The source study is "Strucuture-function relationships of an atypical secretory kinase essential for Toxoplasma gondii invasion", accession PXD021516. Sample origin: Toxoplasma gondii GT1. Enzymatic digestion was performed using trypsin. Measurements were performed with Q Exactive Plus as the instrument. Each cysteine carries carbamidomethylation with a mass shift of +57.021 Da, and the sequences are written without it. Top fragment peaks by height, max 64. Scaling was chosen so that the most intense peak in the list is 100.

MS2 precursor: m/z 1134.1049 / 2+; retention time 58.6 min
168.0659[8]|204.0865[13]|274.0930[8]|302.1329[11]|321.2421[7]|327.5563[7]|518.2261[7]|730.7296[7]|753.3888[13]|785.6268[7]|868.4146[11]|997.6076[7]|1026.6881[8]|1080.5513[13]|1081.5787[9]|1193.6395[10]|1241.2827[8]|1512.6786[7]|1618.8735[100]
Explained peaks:
302.1329  b3
518.2261  b5-H2O
753.3888  y6
868.4146  y7
1080.5513  y9
1081.5787  y20-H2O^2+
1193.6395  y10
1618.8735  y15
Match: SVDFSIPAGTVILVDNYSLTR, 0.90
Molecular formula: C102H163N25O33 | Theoretical neutral mass: 2266.1845 Da | Error: +4.7 ppm | Explained intensity: 66% | Bond coverage: 6 of 20 | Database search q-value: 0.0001 | Species: Toxoplasma gondii | Residues the ladder does not order: S1-D3, F4-I6, P7-V11, L13-V14, N16-R21